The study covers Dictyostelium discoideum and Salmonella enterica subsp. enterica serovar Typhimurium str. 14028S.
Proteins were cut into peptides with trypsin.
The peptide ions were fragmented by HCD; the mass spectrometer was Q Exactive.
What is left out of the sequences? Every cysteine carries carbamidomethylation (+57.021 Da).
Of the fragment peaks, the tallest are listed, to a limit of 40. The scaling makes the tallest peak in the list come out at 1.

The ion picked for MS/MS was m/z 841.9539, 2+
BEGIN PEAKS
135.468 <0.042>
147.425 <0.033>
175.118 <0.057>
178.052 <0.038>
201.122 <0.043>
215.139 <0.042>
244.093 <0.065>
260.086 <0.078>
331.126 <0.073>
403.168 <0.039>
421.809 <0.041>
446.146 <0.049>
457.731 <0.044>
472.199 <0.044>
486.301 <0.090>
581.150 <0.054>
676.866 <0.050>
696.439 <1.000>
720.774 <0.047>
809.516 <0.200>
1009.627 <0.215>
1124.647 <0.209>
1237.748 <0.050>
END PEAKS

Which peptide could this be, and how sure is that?
SDGADLDSLIPLPLTR, probability 99%

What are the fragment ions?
{"y6": 696.439, "y9": 1009.627, "y10": 1124.647, "y7": 809.516, "y4": 486.301, "b3": 260.086, "b4": 331.126, "internal DGA": 244.093, "y1": 175.118, "y11": 1237.748, "b5": 446.146, "internal SL": 201.122, "internal LT": 215.139}